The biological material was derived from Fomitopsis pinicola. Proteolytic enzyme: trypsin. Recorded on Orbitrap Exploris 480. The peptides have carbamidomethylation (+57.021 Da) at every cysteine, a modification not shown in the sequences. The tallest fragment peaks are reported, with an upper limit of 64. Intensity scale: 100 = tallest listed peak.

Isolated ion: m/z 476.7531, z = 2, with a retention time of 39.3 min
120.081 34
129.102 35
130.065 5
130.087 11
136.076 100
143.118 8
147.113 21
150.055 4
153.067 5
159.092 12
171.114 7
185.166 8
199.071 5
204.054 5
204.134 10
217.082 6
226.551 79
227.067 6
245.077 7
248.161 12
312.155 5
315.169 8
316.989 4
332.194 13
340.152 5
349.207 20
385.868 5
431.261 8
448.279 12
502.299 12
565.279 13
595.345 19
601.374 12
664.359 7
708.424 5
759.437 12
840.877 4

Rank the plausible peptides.
EDIFVTTK
Confidence in the match: 0.99

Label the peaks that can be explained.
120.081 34 F immonium
129.102 35 y1-H2O
130.065 5 unassigned
130.087 11 y1-NH3
136.076 100 unassigned
143.118 8 unassigned
147.113 21 y1
150.055 4 unassigned
153.067 5 unassigned
159.092 12 unassigned
171.114 7 unassigned
185.166 8 unassigned
199.071 5 unassigned
204.054 5 unassigned
204.134 10 unassigned
217.082 6 a2
226.551 79 unassigned
227.067 6 b2-H2O
245.077 7 b2
248.161 12 y2
312.155 5 unassigned
315.169 8 unassigned
316.989 4 unassigned
332.194 13 unassigned
340.152 5 b3-H2O
349.207 20 y3
385.868 5 unassigned
431.261 8 unassigned
448.279 12 y4
502.299 12 unassigned
565.279 13 unassigned
595.345 19 y5
601.374 12 unassigned
664.359 7 unassigned
708.424 5 y6
759.437 12 unassigned
840.877 4 unassigned